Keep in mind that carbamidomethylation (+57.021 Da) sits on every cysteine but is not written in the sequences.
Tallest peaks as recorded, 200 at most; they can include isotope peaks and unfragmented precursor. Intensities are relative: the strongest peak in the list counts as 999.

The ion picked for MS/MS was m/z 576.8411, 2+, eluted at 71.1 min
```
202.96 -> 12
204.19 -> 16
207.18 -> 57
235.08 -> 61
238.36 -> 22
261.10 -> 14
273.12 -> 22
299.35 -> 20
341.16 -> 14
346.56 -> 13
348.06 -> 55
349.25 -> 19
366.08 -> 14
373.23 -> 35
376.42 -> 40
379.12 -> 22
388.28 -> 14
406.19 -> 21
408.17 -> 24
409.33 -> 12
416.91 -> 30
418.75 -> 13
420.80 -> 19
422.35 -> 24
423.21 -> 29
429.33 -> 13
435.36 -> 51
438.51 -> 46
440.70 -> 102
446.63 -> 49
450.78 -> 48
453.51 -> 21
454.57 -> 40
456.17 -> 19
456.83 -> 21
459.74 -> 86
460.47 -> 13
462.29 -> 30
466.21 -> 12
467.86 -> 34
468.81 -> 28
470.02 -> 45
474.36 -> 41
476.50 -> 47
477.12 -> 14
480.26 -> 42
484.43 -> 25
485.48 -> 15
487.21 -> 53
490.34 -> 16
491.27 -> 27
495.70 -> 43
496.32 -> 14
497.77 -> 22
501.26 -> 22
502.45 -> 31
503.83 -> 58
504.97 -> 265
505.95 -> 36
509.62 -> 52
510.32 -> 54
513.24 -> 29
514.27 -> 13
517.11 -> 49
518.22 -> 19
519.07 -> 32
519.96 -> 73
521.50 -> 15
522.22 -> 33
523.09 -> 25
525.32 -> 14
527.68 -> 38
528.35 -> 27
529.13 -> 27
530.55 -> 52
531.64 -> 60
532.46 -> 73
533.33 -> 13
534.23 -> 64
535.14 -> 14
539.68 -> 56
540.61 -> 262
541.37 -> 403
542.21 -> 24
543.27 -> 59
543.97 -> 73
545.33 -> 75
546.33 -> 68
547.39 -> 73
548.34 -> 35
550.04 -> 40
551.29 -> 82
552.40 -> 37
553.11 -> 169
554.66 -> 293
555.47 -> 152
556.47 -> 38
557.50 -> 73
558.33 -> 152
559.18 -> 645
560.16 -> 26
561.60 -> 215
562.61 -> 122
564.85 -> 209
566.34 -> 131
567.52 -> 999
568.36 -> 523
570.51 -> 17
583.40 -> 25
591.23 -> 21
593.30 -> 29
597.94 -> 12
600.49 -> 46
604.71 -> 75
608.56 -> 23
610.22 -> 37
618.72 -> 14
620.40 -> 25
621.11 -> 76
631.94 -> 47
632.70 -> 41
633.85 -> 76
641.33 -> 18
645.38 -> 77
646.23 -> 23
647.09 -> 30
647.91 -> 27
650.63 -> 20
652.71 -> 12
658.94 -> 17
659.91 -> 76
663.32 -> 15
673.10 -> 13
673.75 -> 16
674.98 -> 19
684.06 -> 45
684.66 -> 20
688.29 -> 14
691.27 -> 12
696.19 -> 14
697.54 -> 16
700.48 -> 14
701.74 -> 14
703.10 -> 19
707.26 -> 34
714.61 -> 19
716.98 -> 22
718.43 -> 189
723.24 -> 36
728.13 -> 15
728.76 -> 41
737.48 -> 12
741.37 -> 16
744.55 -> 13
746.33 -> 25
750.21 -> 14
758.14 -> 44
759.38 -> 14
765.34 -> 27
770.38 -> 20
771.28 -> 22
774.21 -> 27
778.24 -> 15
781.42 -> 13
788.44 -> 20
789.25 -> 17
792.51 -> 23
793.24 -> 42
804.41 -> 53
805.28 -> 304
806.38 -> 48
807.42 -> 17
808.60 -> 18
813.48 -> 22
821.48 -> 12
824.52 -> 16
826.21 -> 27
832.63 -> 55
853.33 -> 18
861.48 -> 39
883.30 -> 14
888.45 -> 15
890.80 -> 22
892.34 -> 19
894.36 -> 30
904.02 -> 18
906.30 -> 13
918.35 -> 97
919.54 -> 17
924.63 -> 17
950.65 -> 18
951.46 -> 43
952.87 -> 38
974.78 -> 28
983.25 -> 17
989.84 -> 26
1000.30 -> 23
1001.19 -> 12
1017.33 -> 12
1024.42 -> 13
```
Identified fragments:
m/z 379.12: y3 +ILK[+6.0201]
m/z 718.43: y6 +PNQ
m/z 805.28: y7 +S
m/z 918.35: y8 +L
m/z 459.74: y8^2+
m/z 348.06: b3 +SFL
m/z 774.21: b7
m/z 1000.30: b9 +IL
m/z 567.52: parent-H2O^2+
m/z 806.38: y7 iso1
m/z 919.54: y8 iso1
m/z 1001.19: b9 iso1
Proposed sequence: SFLSPNQILK[+6.0201] - very likely, 90%
Chemical formula: C47[13C]6H87N13O15; Theoretical neutral mass: 1151.6646 Da; Matched intensity: 17%; Bond coverage: 5 of 9; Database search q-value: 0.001; From protein: ATP synthase peripheral stalk subunit OSCP, mitochondrial (Atp5po, Q9DB20); Location: 163-172

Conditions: The sample originates from Mus musculus. TtT/GF cells SILAC-labelled (light Arg/Lys vs 13C6 Arg/Lys); vehicle (light) mixed with TGFβ or SB431542 (heavy) samples; proteins fractionated into about 24 fractions; LC-MS/MS on LTQ Orbitrap. The protease used was trypsin. The measurements were made on LTQ Orbitrap. Fragment m/z values are accurate only to about 0.5.